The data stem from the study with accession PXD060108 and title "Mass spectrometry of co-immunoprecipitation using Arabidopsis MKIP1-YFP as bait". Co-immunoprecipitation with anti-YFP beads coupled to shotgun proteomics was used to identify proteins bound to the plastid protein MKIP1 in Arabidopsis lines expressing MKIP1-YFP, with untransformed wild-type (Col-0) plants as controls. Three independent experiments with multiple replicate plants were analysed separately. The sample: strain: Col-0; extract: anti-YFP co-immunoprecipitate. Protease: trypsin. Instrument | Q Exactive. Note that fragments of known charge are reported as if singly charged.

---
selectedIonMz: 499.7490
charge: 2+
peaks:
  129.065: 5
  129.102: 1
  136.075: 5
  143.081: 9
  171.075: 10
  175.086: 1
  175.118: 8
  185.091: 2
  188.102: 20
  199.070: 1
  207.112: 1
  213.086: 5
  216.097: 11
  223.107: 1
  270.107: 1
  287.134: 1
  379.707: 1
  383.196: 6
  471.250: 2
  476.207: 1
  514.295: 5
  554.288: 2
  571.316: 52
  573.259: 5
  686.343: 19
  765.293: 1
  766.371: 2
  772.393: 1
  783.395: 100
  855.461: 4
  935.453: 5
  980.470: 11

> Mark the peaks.
y1 175.118 | int. PD-CO 185.091 | a2 188.102 | b2-NH3 199.070 | int. PD 213.086 | b2 216.097 | int. PDG 270.107 | y2-NH3 287.134 | y7-H2O++ 383.196 | y4 514.295 | y5-NH3 554.288 | y5 571.316 | y6 686.343 | y7-NH3 766.371 | y7 783.395

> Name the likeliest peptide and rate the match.
NTPDGPLER
Confidence: confident, 99%

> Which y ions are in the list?
y1, y4, y5, y6 and y7.

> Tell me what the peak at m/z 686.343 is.
The peak at m/z 686.343 belongs to y6, i.e. the last 6 residues (DGPLER), charge 1+.

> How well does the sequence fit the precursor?
The calculated m/z equals 499.7487; accordingly, the error equals +0.6 ppm.